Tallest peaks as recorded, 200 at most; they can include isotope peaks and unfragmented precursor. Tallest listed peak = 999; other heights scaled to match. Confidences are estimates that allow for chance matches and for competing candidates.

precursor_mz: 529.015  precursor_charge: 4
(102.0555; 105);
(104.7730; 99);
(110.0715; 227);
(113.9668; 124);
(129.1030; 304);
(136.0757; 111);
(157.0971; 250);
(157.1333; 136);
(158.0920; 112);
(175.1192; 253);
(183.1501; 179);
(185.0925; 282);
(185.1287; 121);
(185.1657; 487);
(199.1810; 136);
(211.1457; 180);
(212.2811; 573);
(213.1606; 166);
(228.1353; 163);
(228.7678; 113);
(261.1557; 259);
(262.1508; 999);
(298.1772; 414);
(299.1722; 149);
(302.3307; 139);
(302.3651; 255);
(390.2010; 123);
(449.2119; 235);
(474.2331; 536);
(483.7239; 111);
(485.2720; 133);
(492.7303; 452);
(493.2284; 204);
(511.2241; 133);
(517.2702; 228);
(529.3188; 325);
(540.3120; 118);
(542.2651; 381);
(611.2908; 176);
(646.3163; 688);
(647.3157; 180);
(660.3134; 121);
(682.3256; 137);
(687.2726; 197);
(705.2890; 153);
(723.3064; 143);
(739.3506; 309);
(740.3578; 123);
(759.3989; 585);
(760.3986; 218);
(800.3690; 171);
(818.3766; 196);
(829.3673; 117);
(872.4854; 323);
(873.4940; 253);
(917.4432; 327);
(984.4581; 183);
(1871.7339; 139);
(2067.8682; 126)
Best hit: EKGC(+57.02)ETIVLVSSAGAHPDSR, probability 99%
Modified residues: carbamidomethylation on C4; Chemical formula: C87H145N27O32S; Matched intensity: 44%; Precursor neutral mass: 2112.031 Da; Residues the ladder does not order: E1-T6, S12-A13, P17-D18
What each peak is: 102.0555: a1, 110.0715: immonium H, 158.0920: y1-NH3, 175.1192: y1, 185.1657: int IV-CO, 213.1606: int IV, 262.1508: y2, 449.2119: y9++, 474.2331: y4, 483.7239: y10-H2O++, 492.7303: y10++, 493.2284: y10++ isotope, 542.2651: y11++, 611.2908: y5, 682.3256: y6, 687.2726: b6-H2O, 705.2890: b6, 739.3506: y7, 740.3578: y7 isotope, 800.3690: b7-H2O, 818.3766: b7, 917.4432: b8, 984.4581: y10
Another precursor seems to contribute: SPLLEVQDR [z=2] - 185.0925: b2, 298.1772: b3, 646.3163: y5, 759.3989: y6, 872.4854: y7

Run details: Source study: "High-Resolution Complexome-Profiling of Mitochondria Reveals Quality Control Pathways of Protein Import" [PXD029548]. This sample is of Saccharomyces cerevisiae origin. Conditions of this sample: material: isolated mitochondria; extract: digitonin-solubilised protein complexes, blue native gel slice; fraction: gel slice 113. The digestion used trypsin. Acquired on Orbitrap Exploris 480.